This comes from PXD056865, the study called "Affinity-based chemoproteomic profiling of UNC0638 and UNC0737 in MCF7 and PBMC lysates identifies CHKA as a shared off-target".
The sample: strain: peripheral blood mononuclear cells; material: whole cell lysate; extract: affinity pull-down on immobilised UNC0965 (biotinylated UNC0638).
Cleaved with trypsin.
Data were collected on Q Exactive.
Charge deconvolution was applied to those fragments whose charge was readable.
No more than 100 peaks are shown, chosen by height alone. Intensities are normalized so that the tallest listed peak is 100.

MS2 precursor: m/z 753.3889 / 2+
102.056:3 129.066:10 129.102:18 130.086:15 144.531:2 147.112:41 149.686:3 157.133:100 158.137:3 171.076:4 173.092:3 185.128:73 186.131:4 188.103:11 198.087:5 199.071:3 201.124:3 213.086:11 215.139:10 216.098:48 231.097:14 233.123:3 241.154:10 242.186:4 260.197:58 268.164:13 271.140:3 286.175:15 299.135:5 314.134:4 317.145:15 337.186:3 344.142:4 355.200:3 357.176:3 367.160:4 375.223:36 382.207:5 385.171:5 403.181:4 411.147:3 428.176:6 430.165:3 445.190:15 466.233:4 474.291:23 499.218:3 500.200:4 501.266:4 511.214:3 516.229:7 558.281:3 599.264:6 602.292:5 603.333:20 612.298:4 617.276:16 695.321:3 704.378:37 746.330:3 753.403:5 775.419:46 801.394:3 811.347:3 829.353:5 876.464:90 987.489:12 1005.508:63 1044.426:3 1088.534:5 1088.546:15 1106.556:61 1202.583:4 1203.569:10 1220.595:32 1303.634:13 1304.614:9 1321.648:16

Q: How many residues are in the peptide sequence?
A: 14 residues long.

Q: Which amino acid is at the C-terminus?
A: K = lysine.

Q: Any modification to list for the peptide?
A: Nope.

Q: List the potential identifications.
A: ALTNTETATEVDIK, 0.99

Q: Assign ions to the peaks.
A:
- 102.056: Imm-E
- 129.102: y1-H2O
- 130.086: y1-NH3
- 147.112: y1
- 157.133: a2
- 158.137: a2 M+1
- 173.092: internal-TA
- 185.128: b2
- 186.131: b2 M+1
- 188.103: internal-TN-CO
- 198.087: internal-TN-H2O
- 213.086: internal-TE-H2O
- 215.139: internal-LT
- 216.098: internal-TN
- 231.097: internal-TE
- 242.186: y2-H2O
- 260.197: y2
- 268.164: b3-H2O
- 286.175: b3
- 299.135: internal-TNT-H2O
- 317.145: internal-TNT
- 344.142: internal-EVD
- 375.223: y3
- 382.207: b4-H2O
- 403.181: internal-TETA
- 445.190: internal-TEVD
- 474.291: y4
- 501.266: b5
- 602.292: y11-NH3++
- 603.333: y5
- 612.298: b6-H2O
- 704.378: y6
- 775.419: y7
- 876.464: y8
- 987.489: y9-H2O
- 1005.508: y9
- 1088.546: y10-H2O
- 1106.556: y10
- 1202.583: y11-H2O
- 1203.569: y11-NH3
- 1220.595: y11
- 1303.634: y12-H2O
- 1304.614: y12-NH3
- 1321.648: y12

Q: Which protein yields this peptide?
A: Sterile alpha motif domain-containing protein 9-like (SAMD9L, Q8IVG5), residues 201 to 214.